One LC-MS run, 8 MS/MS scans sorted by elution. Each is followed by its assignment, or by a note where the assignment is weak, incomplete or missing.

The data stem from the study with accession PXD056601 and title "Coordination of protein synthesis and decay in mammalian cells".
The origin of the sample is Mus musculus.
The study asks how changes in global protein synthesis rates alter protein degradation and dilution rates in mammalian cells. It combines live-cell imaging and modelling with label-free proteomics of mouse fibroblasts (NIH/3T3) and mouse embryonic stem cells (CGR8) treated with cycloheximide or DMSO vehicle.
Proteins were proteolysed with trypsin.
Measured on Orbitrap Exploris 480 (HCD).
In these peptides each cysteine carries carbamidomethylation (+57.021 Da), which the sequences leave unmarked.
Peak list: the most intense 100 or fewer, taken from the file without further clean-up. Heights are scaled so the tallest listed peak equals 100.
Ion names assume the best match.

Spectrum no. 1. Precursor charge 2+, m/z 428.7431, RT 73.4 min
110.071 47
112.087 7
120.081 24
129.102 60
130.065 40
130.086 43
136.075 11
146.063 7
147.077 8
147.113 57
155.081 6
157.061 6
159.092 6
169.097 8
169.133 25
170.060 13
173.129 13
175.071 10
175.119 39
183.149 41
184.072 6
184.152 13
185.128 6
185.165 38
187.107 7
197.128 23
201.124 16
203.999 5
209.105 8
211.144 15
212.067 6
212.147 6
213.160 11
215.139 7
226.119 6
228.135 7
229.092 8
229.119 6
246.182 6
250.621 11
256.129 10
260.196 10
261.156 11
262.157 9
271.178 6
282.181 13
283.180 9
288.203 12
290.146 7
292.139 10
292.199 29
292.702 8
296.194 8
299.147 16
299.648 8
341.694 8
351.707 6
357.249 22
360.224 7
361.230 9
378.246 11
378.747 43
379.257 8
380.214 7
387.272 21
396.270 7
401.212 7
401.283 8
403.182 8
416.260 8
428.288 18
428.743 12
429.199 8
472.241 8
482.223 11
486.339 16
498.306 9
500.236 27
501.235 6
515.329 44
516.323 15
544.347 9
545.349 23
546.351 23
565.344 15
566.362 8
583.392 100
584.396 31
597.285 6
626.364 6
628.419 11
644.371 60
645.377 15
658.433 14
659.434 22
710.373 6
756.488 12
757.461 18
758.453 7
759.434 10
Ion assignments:
147.113	y1
260.196	y2
357.249	y3
565.344	y5
283.180	y5++
351.707	y6++
759.434	y7
380.214	y7++
155.081	b2
292.139	b3
500.236	b5
250.621	b5++
597.285	b6
299.147	b6++
710.373	b7
129.102	y1-H2O
130.086	y1-NH3
482.223	b5-H2O
290.146	b6-H2O++
472.241	a5
428.743	prec++
282.181	int. API
403.182	int. GHHA
110.071	H immonium
299.648	b6++ M+1
501.235	b5 M+1
Candidate sequences:
1. PGHHAPIK (95%)
Intensity explained: 27%
Cleavages seen: 6 of 7
Organism: Mus musculus

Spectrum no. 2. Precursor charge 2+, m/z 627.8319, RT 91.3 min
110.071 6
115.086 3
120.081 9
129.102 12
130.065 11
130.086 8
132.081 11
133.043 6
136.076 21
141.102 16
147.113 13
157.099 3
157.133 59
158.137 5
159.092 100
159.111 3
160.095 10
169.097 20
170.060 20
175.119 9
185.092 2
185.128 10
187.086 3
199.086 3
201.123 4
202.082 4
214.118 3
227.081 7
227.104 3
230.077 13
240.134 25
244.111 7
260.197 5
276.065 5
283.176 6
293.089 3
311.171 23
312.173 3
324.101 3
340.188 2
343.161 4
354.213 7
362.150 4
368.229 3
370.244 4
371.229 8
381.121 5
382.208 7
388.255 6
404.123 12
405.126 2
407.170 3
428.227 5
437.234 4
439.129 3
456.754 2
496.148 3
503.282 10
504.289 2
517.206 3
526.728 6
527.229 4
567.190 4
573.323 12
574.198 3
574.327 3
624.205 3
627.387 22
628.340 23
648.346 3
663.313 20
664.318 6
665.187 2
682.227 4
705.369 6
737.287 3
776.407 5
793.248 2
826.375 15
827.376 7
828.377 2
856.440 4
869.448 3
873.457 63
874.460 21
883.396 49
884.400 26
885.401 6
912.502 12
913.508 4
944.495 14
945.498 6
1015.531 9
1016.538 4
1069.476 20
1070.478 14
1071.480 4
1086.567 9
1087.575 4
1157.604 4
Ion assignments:
175.119	y1
648.346	y6
705.369	y7
776.407	y8
873.457	y9
437.234	y9++
944.495	y10
1015.531	y11
1086.567	y12
1157.604	y13
169.097	b2
240.134	b3
311.171	b4
382.208	b5
428.227	y9-H2O++
141.102	a2
283.176	a4
354.213	a5
214.118	int. AAA
120.081	F immonium
312.173	b4 M+1
874.460	y9 M+1
945.498	y10 M+1
1016.538	y11 M+1
1087.575	y12 M+1
Candidate sequences:
1. PAAAAPAGPASFAR (99%)
Intensity explained: 28%
Cleavages seen: 9 of 13

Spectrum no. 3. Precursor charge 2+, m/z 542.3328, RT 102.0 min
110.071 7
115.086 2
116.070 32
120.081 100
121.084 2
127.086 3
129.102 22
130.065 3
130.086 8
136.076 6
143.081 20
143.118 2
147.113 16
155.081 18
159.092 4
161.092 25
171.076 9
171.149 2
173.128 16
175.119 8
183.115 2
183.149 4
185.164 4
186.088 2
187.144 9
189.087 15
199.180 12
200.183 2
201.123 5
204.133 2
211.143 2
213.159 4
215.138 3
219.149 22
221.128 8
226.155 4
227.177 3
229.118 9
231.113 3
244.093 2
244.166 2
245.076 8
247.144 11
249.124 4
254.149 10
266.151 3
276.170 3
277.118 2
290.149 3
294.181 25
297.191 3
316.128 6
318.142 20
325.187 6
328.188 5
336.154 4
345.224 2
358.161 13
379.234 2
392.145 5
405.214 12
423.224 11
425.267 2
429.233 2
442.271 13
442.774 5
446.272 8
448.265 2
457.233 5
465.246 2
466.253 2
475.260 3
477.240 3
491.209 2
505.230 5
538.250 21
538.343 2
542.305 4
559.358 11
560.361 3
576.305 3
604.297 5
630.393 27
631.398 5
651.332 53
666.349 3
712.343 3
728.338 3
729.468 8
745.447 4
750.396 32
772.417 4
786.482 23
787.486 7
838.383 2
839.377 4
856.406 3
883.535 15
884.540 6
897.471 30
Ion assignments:
175.119	y1
345.224	y3
446.272	y4
559.358	y5
630.393	y6
729.468	y7
786.482	y8
883.535	y9
442.271	y9++
201.123	b2
183.115	b2-H2O
173.128	a2
442.774	y9++ M+1
560.361	y5 M+1
631.398	y6 M+1
787.486	y8 M+1
884.540	y9 M+1
Candidate sequences:
1. SLPGVALTLGR (99%)
Intensity explained: 18%
Cleavages seen: 8 of 10
Organism: Mus musculus

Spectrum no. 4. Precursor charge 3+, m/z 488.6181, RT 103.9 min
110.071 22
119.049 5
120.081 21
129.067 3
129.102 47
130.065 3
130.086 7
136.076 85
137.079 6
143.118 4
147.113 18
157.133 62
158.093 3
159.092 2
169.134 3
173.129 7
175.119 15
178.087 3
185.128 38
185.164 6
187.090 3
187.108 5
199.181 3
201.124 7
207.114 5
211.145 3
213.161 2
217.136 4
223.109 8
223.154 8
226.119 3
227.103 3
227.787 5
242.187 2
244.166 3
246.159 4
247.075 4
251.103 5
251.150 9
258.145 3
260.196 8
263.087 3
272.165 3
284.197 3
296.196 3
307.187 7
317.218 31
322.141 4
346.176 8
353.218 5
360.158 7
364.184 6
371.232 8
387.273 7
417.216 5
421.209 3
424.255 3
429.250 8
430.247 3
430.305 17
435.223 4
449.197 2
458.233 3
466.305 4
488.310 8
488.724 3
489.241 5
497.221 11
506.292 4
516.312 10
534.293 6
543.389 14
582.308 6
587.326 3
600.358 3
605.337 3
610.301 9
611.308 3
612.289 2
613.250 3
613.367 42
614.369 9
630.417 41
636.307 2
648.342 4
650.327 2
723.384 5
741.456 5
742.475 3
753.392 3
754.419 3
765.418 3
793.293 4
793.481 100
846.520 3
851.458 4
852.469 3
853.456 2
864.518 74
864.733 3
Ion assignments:
175.119	y1
387.273	y3
516.312	y4
613.367	y5
307.187	y5++
741.456	y6
371.232	y6++
251.150	b2
497.221	b4
610.301	b5
723.384	b6
158.093	y1-NH3
364.184	b3-H2O
587.326	b10-NH3++
223.154	a2
582.308	a5
110.071	H immonium
611.308	b5 M+1
614.369	y5 M+1
Candidate sequences:
1. HLMDLLKPELVR (99%)
Intensity explained: 19%
Cleavages seen: 8 of 11

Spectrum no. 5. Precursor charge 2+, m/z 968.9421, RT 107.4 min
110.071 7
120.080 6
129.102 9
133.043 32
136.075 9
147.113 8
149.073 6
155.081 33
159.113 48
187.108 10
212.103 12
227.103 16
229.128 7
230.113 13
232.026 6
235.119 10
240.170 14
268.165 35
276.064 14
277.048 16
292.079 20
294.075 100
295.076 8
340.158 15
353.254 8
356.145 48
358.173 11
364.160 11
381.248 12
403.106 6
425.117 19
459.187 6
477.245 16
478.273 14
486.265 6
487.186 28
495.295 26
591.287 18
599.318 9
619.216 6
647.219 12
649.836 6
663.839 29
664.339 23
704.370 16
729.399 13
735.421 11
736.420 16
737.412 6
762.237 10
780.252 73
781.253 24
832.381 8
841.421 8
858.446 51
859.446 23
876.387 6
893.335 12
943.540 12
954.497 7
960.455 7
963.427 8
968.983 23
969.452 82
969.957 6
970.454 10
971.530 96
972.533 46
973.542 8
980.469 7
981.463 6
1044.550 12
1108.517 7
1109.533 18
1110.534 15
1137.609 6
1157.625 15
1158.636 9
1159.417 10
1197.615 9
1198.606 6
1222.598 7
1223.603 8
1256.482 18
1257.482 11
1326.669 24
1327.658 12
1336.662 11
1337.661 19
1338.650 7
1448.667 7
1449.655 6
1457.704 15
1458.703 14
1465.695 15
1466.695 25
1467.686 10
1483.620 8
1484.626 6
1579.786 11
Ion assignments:
294.075	y2
425.117	y3
780.252	y6
893.335	y7
1159.417	y9
1256.482	y10
1483.620	y12
187.108	b2
1044.550	b10
1157.625	b11
276.064	y2-H2O
762.237	y6-H2O
159.113	a2
268.165	int. PGI
356.145	int. PEE
364.160	int. PHE
381.248	int. PGIL
477.245	int. PHEI
487.186	int. PEEM
495.295	int. PGILN
647.219	int. PEEMC
110.071	H immonium
133.043	C(cam) immonium
295.076	y2 M+1
781.253	y6 M+1
1158.636	b11 M+1
1257.482	y10 M+1
1484.626	y12 M+1
Candidate sequences:
1. SVPGILNPHEIPEEMCD (99%)
Intensity explained: 37%
Cleavages seen: 8 of 16
Organism: Mus musculus

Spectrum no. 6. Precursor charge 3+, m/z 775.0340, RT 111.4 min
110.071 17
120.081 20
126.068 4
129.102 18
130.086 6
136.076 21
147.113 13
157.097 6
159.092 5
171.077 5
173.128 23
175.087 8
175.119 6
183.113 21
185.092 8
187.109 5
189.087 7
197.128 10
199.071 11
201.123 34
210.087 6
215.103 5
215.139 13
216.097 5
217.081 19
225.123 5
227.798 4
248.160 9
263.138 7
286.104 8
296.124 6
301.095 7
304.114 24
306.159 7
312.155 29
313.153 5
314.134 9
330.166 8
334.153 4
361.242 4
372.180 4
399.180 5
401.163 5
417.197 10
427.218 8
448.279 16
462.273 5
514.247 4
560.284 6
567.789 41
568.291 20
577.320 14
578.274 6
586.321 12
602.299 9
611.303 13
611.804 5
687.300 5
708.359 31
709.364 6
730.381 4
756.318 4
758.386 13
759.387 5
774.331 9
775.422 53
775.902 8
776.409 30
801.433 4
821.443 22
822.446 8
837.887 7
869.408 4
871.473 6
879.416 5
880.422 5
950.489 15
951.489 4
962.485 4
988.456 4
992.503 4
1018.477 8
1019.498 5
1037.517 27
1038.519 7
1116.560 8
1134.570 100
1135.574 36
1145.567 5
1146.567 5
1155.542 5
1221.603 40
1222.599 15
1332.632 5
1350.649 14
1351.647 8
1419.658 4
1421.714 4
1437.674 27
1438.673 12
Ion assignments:
147.113	y1
560.284	y4
730.381	y6
801.433	y7
1145.567	y10
1421.714	y12
129.102	y1-H2O
130.086	y1-NH3
514.247	y9-NH3++
225.123	b2-H2O
215.139	a2
330.166	a3
110.071	H immonium
120.081	F immonium
136.076	Y immonium
1146.567	y10 M+1
Candidate sequences:
1. ELDPTNMTYITNQ[Deamidated]AAVHFEK (40%)
2. ELDPTNMTYITN[Deamidated]QAAVHFEK (40%)
The site of the modification is ambiguous.

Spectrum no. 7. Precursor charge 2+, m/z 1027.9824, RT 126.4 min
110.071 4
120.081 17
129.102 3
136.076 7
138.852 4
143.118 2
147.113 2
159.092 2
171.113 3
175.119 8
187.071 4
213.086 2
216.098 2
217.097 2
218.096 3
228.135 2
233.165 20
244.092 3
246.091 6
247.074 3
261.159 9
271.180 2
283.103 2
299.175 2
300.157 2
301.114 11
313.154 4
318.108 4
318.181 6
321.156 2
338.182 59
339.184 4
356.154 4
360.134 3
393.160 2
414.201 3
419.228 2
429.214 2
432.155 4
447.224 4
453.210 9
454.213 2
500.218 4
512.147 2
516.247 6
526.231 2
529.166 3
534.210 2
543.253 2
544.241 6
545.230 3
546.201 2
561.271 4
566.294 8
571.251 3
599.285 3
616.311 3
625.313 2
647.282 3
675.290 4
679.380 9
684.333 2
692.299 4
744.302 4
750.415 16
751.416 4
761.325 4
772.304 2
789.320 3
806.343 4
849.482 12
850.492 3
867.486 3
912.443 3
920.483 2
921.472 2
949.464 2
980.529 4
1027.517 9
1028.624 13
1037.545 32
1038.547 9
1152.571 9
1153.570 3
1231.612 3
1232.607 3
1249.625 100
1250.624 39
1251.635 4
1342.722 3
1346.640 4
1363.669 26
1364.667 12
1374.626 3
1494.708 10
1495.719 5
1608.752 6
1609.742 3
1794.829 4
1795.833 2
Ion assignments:
175.119	y1
338.182	y2
453.210	y3
566.294	y4
679.380	y5
750.415	y6
849.482	y7
980.529	y8
1037.545	y9
1152.571	y10
1249.625	y11
625.313	y11++
1363.669	y12
1494.708	y13
1608.752	y14
1794.829	y16
261.159	b2
318.181	b3
447.224	b4
561.271	b5
806.343	b7
321.156	y2-NH3
1231.612	y11-H2O
616.311	y11-H2O++
1346.640	y12-NH3
429.214	b4-H2O
543.253	b5-H2O
544.241	b5-NH3
789.320	b7-NH3
233.165	a2
419.228	a4
143.118	int. IG-CO
171.113	int. IG
187.071	int. GE
213.086	int. PD
216.098	int. EN-CO
218.096	int. NM-CO
244.092	int. EN
246.091	int. NM
283.103	int. GEN-H2O
300.157	int. IGE
301.114	int. GEN
360.134	int. NMN
414.201	int. IGEN
432.155	int. GENM
500.218	int. PDGMV
571.251	int. PDGMVA
120.081	F immonium
136.076	Y immonium
339.184	y2 M+1
454.213	y3 M+1
751.416	y6 M+1
850.492	y7 M+1
1038.547	y9 M+1
1153.570	y10 M+1
1232.607	y11-H2O M+1
1250.624	y11 M+1
1251.635	y11 M+2
1364.667	y12 M+1
1495.719	y13 M+1
1609.742	y14 M+1
1795.833	y16 M+1
Candidate sequences:
1. FIGENMNPDGMVALLDYR (99%)
Intensity explained: 82%
Cleavages seen: 16 of 17
Organism: Mus musculus

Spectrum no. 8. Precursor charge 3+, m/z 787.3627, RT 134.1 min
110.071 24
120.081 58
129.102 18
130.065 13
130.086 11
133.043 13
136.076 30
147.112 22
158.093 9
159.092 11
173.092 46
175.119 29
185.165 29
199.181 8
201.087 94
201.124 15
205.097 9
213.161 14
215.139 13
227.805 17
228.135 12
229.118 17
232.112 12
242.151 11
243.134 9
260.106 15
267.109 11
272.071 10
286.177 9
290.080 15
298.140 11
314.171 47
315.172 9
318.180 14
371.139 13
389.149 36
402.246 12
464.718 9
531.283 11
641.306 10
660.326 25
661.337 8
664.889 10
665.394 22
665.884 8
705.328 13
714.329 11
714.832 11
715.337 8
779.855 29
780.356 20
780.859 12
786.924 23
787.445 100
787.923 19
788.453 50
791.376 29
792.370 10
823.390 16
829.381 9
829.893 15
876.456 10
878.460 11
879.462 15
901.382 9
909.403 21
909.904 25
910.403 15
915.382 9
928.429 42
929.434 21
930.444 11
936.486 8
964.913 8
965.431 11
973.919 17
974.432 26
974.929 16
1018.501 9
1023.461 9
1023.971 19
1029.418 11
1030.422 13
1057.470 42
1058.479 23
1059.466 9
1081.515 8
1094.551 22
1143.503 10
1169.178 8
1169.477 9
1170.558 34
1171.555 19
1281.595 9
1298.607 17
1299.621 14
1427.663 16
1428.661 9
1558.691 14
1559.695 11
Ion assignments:
175.119	y1
402.246	y3
531.283	y4
660.326	y5
791.376	y6
928.429	y7
464.718	y7++
1057.470	y8
1170.558	y9
1298.607	y10
1427.663	y11
714.329	y11++
1558.691	y12
779.855	y12++
829.381	y13++
909.403	y14++
973.919	y15++
1023.461	y16++
201.087	b2
314.171	b3
158.093	y1-NH3
1281.595	y10-NH3
641.306	y10-NH3++
705.328	y11-H2O++
964.913	y15-H2O++
173.092	a2
286.177	a3
185.165	int. IV-CO
201.124	int. VE-CO
213.161	int. IV
215.139	int. EI-CO
228.135	int. NL
229.118	int. VE
232.112	int. CV-CO
242.151	int. QL
243.134	int. EI
260.106	int. CV
267.109	int. EH
272.071	int. EC-H2O
290.080	int. EC
371.139	int. VEC-H2O
389.149	int. VEC
110.071	H immonium
133.043	C(cam) immonium
315.172	b3 M+1
714.832	y11++ M+1
715.337	y11++ M+2
780.356	y12++ M+1
780.859	y12++ M+2
909.904	y14++ M+1
910.403	y14++ M+2
929.434	y7 M+1
930.444	y7 M+2
1023.971	y16++ M+1
1058.479	y8 M+1
1171.555	y9 M+1
1299.621	y10 M+1
1428.661	y11 M+1
1559.695	y12 M+1
Candidate sequences:
1. AEIVECVMEQLEHMEENLR selected as M+1 (99%)
Intensity explained: 61%
Cleavages seen: 16 of 18
Organism: Mus musculus